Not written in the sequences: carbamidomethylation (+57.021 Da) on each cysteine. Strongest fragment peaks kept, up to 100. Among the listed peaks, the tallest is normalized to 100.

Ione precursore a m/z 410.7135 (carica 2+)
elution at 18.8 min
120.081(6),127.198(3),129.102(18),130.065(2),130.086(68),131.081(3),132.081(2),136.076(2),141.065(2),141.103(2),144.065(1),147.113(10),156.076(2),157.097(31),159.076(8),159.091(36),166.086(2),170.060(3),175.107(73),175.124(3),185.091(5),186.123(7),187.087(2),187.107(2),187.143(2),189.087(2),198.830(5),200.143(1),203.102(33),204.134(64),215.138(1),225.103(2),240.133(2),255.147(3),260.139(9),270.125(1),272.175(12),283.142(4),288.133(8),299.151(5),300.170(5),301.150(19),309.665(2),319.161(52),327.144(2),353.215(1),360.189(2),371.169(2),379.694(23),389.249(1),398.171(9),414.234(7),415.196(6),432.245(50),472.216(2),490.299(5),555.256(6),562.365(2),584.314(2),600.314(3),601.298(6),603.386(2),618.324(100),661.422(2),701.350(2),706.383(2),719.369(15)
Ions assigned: y1 +K = 147.113 | y2 +G = 204.134 | y3 +D = 319.161 | y4 +L = 432.245 | y5 +W = 618.324 | y5(2+) = 309.665 | y6 +T = 719.369 | y6(2+) = 360.189 | b2 +TT = 203.102 | y1-H2O = 129.102 | y1-NH3 = 130.086 | y2-H2O = 186.123 | y2-NH3 = 187.107 | y3-H2O = 301.150 | y4-H2O = 414.234 | y5-H2O = 600.314 | y5-NH3 = 601.298 | b2-H2O = 185.091 | b3-H2O = 371.169 | a2 = 175.107 | int TW-CO = 260.139 | int TW-H2O = 270.125 | int WL-CO = 272.175 | int TW = 288.133 | int WL = 300.170 | int WLD = 415.196 | int WLDG = 472.216 | immonium W = 159.091
Candidate peptides:
1) TTWLDGK: 99%
Formula: C37H57N9O12 | Calculated monoisotopic mass: 819.4127 Da | Precursor error: -0.3 ppm | Explained intensity: 80% | Bonds covered: 6 of 6 | Protein match: Peptidyl-prolyl cis-trans isomerase (AWC38_SpisGene14120, A0A2B4RXU3) | Location: 119-125 | Taxon: Stylophora pistillata

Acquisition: enzyme=trypsin. Fragmentation mode: HCD.